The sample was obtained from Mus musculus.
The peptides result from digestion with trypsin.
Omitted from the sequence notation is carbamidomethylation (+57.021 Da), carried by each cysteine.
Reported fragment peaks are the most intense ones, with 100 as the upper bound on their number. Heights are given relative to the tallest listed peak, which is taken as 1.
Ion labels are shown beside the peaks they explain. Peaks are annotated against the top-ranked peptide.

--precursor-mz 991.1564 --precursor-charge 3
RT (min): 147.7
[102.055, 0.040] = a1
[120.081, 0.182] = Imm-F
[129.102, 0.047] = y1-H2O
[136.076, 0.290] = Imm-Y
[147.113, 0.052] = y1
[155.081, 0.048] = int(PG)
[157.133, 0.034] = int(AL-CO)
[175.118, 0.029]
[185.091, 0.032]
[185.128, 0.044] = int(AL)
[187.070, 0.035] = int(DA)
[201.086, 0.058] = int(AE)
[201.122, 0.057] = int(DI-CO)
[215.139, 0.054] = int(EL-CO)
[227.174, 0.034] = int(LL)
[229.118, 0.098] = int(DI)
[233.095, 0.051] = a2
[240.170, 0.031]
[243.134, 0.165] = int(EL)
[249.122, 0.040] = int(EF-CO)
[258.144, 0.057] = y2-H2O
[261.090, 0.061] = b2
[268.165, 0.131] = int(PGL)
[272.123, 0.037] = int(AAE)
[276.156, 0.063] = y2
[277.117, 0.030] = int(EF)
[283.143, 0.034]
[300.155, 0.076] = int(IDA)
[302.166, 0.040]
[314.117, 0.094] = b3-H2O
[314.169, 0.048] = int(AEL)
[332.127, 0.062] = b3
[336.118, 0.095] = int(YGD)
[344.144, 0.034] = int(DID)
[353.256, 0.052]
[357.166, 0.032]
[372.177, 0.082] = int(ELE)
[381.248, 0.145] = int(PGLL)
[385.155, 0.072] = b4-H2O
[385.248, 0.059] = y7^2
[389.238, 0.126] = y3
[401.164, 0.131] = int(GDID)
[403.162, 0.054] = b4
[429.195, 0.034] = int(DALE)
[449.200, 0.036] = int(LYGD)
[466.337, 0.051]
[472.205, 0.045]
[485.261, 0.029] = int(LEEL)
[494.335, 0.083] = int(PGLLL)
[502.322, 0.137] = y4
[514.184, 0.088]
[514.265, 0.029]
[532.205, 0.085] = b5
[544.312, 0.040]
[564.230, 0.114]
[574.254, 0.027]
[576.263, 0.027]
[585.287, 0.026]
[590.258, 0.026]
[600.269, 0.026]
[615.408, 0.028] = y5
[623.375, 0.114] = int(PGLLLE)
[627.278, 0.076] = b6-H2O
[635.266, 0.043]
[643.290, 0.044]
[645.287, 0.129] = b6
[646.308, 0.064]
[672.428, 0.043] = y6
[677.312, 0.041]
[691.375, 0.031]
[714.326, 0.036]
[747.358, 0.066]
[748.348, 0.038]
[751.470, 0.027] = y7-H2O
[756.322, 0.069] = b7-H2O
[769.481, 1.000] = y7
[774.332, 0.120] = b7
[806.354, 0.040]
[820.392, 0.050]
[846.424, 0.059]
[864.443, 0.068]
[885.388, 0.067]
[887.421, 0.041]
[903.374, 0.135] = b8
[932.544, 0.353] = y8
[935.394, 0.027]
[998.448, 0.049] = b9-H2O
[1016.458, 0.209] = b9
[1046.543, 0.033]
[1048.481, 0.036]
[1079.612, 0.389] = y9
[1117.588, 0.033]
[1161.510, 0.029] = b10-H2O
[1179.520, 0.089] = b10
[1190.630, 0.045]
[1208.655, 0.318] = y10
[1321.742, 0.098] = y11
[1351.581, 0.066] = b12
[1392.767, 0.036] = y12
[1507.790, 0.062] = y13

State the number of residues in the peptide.
Residue count: 26.

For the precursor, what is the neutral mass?
A neutral mass of 2970.447 Da follows from (m/z − 1.00728) × 3.

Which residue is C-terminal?
Lysine, written K.

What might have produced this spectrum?
1) EMAAELEELYGDIDALEFYPGLLLEK (0.99)

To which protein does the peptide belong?
Prostaglandin G/H synthase 1 (Ptgs1, P22437), residues 488 to 513.

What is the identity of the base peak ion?
m/z 769.481 is identified as y7, representing the last 7 residues (PGLLLEK), charge 1+.

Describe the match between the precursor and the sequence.
theoretical_mz=991.1559; error=+0.5 ppm.

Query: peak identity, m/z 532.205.
mz=532.205; ion=b5; description=the first 5 residues (EMAAE), charge 1+